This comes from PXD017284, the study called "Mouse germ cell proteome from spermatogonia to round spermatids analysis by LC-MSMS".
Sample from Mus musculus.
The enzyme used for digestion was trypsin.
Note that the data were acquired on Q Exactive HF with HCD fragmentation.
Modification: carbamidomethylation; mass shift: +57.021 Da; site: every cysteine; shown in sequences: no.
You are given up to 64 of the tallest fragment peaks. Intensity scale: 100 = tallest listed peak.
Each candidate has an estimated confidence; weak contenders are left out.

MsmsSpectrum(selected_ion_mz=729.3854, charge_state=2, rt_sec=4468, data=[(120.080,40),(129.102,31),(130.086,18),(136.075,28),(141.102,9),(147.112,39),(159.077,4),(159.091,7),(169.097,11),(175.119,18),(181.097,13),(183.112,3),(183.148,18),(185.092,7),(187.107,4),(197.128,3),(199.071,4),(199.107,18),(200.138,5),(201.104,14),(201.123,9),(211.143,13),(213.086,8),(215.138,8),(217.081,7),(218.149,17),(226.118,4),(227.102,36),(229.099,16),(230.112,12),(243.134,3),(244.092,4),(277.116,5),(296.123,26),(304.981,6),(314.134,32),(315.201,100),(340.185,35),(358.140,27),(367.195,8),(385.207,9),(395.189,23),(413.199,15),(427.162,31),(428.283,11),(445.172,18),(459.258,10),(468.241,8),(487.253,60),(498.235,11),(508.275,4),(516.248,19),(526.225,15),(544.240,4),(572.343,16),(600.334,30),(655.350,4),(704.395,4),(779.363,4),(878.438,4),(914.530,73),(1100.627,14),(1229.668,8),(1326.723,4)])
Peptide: MPESVPLEFIPAK 0.99
Matched intensity: 80% | Cleavages seen: 10 of 12 | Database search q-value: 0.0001 | Protein match: Nucleolar complex protein 4 homolog (Noc4l, Q8BHY2) | Protein's organism: Mus musculus | Observed mass: 1456.756 Da | Residues the ladder does not order: P6-L7, E8-F9
Peak labels:
315.201 y3
914.530 y8
487.253 PLEF internal
120.080 F immonium
147.112 y1
227.102 PE internal
340.185 PLE internal
314.134 PES internal
129.102 y1-H2O
427.162 b4-H2O
600.334 PLEFI internal
358.140 b3
296.123 PES-H2O internal
516.248 a5
445.172 b4
199.107 PE-CO internal
183.148 PL-CO internal
130.086 y1-NH3
218.149 y2
229.099 b2
526.225 b5-H2O
413.199 PESV internal
1100.627 y10
201.104 a2
211.143 PL internal
428.283 y4
169.097 PA internal
141.102 PA-CO internal
201.123 y2-NH3
215.138 LE-CO internal
1229.668 y11
217.081 ES internal
200.138 y2-H2O
277.116 EF internal
1326.723 y12
544.240 b5
187.107 SV internal
655.350 y12-NH3++
199.071 ES-H2O internal
704.395 y6
197.128 VP internal
243.134 LE internal